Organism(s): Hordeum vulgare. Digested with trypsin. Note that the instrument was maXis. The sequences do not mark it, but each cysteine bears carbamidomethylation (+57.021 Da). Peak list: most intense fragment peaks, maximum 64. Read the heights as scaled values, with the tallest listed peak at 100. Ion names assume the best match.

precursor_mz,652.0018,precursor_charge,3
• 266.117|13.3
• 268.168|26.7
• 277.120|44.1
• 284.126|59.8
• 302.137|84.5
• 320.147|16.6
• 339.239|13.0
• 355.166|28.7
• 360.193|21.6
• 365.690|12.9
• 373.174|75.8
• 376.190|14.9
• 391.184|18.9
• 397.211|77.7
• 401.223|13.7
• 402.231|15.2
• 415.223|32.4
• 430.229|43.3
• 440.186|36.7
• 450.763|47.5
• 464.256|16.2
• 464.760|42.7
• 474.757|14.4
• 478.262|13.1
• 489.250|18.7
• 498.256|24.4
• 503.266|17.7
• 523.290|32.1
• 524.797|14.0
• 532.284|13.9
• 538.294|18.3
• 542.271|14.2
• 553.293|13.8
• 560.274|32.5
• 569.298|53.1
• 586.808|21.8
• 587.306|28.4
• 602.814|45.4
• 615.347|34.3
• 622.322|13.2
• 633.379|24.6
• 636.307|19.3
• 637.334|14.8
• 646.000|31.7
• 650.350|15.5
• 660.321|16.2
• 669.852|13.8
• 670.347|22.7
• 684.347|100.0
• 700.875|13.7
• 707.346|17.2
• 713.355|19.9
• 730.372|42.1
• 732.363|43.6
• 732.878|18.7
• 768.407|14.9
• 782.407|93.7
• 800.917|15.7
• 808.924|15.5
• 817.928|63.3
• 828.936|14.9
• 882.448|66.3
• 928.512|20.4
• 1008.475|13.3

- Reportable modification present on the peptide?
  Negative.

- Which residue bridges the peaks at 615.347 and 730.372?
  Delta = 115.025; match: aspartate (D) (residue mass 115.027).

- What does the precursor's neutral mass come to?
  1952.984 Da, from (m/z − 1.00728) × 3.

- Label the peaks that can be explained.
  320.147,y3
391.184,y4
587.306,y6
430.229,b3
615.347,b5
730.372,b6
365.690,b6(2+)
415.223,b7(2+)
928.512,b8
464.760,b8(2+)
538.294,b9(2+)
602.814,b10(2+)
684.347,b11(2+)
732.878,b12(2+)
782.407,b13(2+)
817.928,b14(2+)
882.448,b15(2+)
302.137,y3-18
373.174,y4-18
569.298,y6-18
732.363,y7-18
1008.475,y9-18
713.355,b6-17
808.924,b14-18(2+)
402.231,a3
646.000,parent-18(3+)
268.168,internal PVA
277.120,internal FE
360.193,internal YPV
376.190,internal VFE
397.211,internal PVAE
440.186,internal FEY
498.256,internal PVAET

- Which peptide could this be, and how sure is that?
  RLCGKDVVFEYPVAETA - high

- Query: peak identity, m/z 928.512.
  The peak at m/z 928.512 is the ion b8, which here means the first 8 residues (RLCGKDVV), charge 1+.

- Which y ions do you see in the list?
  y3, y4 and y6.

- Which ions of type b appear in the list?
  b3, b5, b6, b7, b8, b9, b10, b11, b12, b13, b14 and b15.